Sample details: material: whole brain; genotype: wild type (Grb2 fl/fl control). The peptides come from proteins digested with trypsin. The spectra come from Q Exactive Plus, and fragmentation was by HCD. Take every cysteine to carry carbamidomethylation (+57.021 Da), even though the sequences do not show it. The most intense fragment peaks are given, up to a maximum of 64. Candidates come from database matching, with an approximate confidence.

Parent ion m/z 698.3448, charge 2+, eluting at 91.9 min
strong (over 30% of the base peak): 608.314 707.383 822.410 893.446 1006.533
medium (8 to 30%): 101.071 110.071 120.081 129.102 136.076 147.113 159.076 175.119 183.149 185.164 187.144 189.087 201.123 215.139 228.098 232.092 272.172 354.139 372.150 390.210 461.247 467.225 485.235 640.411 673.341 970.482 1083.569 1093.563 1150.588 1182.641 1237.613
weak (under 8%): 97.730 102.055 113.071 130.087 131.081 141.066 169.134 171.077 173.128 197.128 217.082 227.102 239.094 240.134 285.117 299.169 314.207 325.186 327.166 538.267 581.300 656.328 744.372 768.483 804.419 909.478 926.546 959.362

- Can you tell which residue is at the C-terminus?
  Residue: arginine (R).

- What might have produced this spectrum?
  GTSGSLADVFANTR, 99%

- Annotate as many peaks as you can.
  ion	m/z
y8	893.446
y7	822.410
y5	608.314
y6	707.383
y9	1006.533
y1	175.119
Imm-F	120.081
y4	461.247
y10	1093.563
y11	1150.588
b3-18	228.098
b2	159.076
internal TS	189.087
internal SL	201.123
y12	1237.613
b6-18	485.235
b5-18	372.150
y3	390.210
internal SGS	232.092
a2	131.081
internal TS-18	171.077
b2-18	141.066
b4-18	285.117
internal SL-28	173.128